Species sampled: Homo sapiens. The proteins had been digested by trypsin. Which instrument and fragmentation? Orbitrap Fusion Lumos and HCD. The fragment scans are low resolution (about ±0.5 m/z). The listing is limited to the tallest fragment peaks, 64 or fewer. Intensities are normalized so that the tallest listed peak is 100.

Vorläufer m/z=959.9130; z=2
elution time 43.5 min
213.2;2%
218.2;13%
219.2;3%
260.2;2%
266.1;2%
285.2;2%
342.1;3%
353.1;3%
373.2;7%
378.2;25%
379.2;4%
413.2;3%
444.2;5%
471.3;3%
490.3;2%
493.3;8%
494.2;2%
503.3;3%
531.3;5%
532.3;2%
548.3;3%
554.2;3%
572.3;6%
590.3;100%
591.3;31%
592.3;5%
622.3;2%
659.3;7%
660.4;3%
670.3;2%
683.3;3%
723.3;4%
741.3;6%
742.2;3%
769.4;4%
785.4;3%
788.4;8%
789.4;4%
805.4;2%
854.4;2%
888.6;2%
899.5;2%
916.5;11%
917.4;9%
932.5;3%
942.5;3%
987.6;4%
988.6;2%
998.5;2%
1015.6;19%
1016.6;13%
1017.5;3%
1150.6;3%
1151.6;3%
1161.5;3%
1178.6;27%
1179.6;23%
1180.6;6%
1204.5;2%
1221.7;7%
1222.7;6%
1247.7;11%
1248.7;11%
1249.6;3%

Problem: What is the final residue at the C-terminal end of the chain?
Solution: K, that is, lysine.

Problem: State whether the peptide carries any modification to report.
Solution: Yes, record trioxidation on C10 and carbamidomethylation on C13.

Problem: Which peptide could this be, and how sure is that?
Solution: FVFHQEQVYC[+47.9847]PDC[+57.0215]AK, probability 0.90

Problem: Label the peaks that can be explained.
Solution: y5 (590.3), y5 13C (591.3), b9 (1178.6), y3 (378.2), b9 13C (1179.6), b8 (1015.6), b8 13C (1016.6), y2 (218.2), b7 (916.5), b6 (788.4), y4 (493.3), b5 (659.3), y5-H2O (572.3), y6 (741.3), b4 (531.3), a8 (987.6), b6 13C (789.4), y3 13C (379.2), y6-H2O (723.3), a9 (1150.6), a4 (503.3), b9-NH3 (1161.5), b5 13C (660.4), y6 13C (742.2), b8-NH3 (998.5), y4 13C (494.2), b4 13C (532.3), b7-NH3 (899.5)

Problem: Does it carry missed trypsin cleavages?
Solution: No missed sites.

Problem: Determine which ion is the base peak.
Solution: Assignment for m/z 590.3: y5, i.e. the last 5 residues (PDCAK), charge 1+.